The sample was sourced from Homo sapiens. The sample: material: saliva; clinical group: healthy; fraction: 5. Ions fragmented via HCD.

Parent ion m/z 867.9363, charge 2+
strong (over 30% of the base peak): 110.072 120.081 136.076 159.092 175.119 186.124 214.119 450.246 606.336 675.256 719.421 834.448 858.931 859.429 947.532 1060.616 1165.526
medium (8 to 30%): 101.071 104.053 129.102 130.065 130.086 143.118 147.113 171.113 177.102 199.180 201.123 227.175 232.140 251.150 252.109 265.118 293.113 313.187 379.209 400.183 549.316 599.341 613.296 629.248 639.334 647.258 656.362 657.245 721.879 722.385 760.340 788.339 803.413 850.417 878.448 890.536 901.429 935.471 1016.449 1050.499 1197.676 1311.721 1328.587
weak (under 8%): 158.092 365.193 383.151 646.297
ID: EYMNHLIDIGVAGFR, 0.99
Modified residues: none; Molecular formula: C78H119N21O22S; Precursor mass error: +1.2 ppm; Intensity explained: 69%; Neutral mass: 1733.858 Da
Peak annotations: 175.119 (y1), 379.209 (y3), 450.246 (y4), 549.316 (y5), 606.336 (y6), 719.421 (y7), 834.448 (y8), 947.532 (y9), 1060.616 (y10), 1197.676 (y11), 599.341 (y11^2), 1311.721 (y12), 656.362 (y12^2), 721.879 (y13^2), 803.413 (y14^2), 293.113 (b2), 675.256 (b5), 788.339 (b6), 901.429 (b7), 1016.449 (b8), 158.092 (y1-NH3), 657.245 (b5-H2O), 265.118 (a2), 647.258 (a5), 760.340 (a6), 858.931 (parent-H2O^2), 859.429 (parent-NH3^2), 143.118 (int. IG-CO), 171.113 (int. IG), 199.180 (int. LI-CO), 227.175 (int. LI), 251.150 (int. HL), 252.109 (int. NH), 365.193 (int. NHL), 383.151 (int. MNH), 104.053 (imm(M)), 110.072 (imm(H)), 120.081 (imm(F)), 136.076 (imm(Y)), 722.385 (y13^2 M+1)